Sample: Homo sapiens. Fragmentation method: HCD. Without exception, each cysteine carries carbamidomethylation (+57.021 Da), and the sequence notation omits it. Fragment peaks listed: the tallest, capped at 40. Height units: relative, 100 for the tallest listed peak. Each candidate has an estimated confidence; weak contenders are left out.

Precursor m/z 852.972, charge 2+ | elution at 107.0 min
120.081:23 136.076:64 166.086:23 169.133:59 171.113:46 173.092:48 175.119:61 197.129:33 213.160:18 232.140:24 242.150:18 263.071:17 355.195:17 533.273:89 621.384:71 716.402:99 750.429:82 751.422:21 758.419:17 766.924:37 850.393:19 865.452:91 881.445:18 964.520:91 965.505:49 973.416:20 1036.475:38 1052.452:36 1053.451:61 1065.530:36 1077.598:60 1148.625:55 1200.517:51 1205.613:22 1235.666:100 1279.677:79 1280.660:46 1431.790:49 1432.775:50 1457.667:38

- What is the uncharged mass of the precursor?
  1703.929 Da, i.e. (m/z − 1.00728) × 2.

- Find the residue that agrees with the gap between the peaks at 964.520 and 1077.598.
  With a residue mass of 113.084, leucine or isoleucine (L/I) matches the gap of 113.078.

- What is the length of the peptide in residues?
  Residues: 16.

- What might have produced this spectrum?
  * TATPVSALVDEPVHIR (confidence 0.99)

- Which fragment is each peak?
  169.13 -> int PV-CO, 173.09 -> b2, 175.12 -> y1, 197.13 -> int PV, 213.16 -> int LV, 355.20 -> int PVSA, 621.38 -> y5, 716.40 -> y13++, 750.43 -> y6, 758.42 -> y14-NH3++, 766.92 -> y14++, 865.45 -> y7, 964.52 -> y8, 1077.60 -> y9, 1148.63 -> y10, 1235.67 -> y11, 1280.66 -> b13, 1431.79 -> y13

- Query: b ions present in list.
  b2 and b13.

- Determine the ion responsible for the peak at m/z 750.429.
  The ion observed at m/z 750.429 is y6. It represents the last 6 residues (EPVHIR), charge 1+.

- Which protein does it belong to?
  Bile acid-CoA:amino acid N-acyltransferase (BAAT, Q14032), residues 5 to 20.